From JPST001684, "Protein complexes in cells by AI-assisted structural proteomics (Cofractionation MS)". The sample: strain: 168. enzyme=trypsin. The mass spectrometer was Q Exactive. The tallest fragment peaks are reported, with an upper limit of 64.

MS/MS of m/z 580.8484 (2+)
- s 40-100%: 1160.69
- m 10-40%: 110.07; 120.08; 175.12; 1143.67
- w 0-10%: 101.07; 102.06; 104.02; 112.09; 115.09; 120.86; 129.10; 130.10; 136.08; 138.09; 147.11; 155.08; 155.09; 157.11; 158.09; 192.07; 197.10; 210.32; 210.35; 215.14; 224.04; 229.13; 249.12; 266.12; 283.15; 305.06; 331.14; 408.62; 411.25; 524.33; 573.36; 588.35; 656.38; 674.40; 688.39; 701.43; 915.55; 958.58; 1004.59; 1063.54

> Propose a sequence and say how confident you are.
RGFVLTLQAR (99%)

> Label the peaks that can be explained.
1160.69 precursor | 175.12 y1 | 120.08 imm(F) | 157.11 y1-H2O | 1004.59 y9 | 158.09 y1-NH3 | 112.09 imm(R-NH3) | 674.40 b6 | 229.13 y2-NH3 | 701.43 y6 | 915.55 b8 | 197.10 b2-NH3 | 573.36 b5 | 656.38 b6-H2O | 588.35 y5 | 101.07 imm(Q)

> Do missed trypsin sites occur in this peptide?
Number missed: 1, directly after R1.

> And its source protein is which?
Probable glycine dehydrogenase (decarboxylating) subunit 1 (gcvPA, P54376), residues 306 to 315.